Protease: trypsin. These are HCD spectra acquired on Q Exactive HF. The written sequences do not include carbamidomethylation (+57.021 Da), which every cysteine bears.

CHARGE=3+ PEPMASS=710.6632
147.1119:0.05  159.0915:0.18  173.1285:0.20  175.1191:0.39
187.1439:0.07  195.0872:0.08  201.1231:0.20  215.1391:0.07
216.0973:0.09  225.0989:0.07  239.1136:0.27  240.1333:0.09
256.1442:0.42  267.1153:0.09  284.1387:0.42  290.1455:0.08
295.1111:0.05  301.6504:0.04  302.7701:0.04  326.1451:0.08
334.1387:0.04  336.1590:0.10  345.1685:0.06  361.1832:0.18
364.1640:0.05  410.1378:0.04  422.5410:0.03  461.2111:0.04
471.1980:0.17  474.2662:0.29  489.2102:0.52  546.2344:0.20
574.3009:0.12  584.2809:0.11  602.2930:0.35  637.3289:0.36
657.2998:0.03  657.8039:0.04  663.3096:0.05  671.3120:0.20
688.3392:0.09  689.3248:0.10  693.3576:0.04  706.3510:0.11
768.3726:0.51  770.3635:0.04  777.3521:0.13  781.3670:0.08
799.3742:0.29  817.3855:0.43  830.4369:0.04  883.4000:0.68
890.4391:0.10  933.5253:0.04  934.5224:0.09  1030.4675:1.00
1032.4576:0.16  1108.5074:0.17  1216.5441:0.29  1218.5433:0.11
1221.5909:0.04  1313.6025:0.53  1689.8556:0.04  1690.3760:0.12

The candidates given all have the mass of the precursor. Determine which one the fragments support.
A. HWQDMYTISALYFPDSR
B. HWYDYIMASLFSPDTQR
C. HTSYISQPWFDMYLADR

Option C.

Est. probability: 99%
Identified fragments: immonium W at 159.0915, y1 at 175.1191, int(SQ) at 216.0973, b2 at 239.1136, int(PW-CO) at 256.1442, int(MY-CO) at 267.1153, int(PW) at 284.1387, y2 at 290.1455, int(MY) at 295.1111, b5 2+ at 301.6504, b3 at 326.1451, b6-H2O 2+ at 336.1590, b6 2+ at 345.1685, y3 at 361.1832, int(DMY) at 410.1378, a4 at 461.2111, b4-H2O at 471.1980, y4 at 474.2662, b4 at 489.2102, int(PWFD) at 546.2344, a5 at 574.3009, b5-H2O at 584.2809, b5 at 602.2930, y5 at 637.3289, y10 2+ at 657.2998, y10 2+ 13C at 657.8039, b6-H2O at 671.3120, b6 at 689.3248, y6 at 768.3726, b7-H2O at 799.3742, b7 at 817.3855, y7 at 883.4000, y8 at 1030.4675, y9 at 1216.5441, y10 at 1313.6025
Likely co-fragmented peptide: SILSMINAEVGCK (2+, m/z 711.36): y1 at 147.1119, b2 at 201.1231, y3 at 364.1640, y6 at 663.3096, y7 at 777.3521, y8 at 890.4391, y10 at 1108.5074, y11 at 1221.5909